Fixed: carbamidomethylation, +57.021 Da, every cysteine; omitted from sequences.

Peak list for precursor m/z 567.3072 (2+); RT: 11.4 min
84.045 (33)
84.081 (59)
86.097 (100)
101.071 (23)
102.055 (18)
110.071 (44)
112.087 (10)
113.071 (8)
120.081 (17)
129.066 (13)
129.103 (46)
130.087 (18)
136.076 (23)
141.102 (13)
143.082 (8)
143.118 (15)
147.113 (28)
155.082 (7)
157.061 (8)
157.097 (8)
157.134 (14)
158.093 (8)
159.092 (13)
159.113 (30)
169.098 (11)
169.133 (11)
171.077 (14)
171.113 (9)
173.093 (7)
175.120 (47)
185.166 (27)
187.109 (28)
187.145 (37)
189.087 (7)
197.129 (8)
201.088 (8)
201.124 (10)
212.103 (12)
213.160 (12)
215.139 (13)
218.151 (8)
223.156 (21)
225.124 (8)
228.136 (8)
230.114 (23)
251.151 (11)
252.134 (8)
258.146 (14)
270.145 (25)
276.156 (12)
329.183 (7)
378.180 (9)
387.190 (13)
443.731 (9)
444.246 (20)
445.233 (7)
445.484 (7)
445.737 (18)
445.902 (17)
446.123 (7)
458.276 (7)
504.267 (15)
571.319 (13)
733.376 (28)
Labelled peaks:
147.113 y1
276.156 y2
504.267 y4
733.376 y6
187.109 b2
129.103 y1-H2O
130.087 y1-NH3
258.146 y2-H2O
387.190 y3-H2O
169.098 b2-H2O
270.145 b3-H2O
159.113 a2
329.183 internal TQV
444.246 internal TITQ
84.045 imm E-H2O
84.081 imm K-NH3
86.097 imm L/I
101.071 imm Q
102.055 imm E
Leading candidate: VSTITQVEEK (secure, 99%)
Modifications: none; Theoretical neutral mass: 1132.5976 Da; Mass error: +2.0 ppm; Share of listed intensity explained: 46%; Bond coverage: 5 of 9; Precursor neutral mass: 1132.600 Da; Order not fixed by the main ion series: V1-S2, T3-I4, T5-Q6, V7-E8

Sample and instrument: Protease for the digest: trypsin. Setup: Q Exactive, HCD.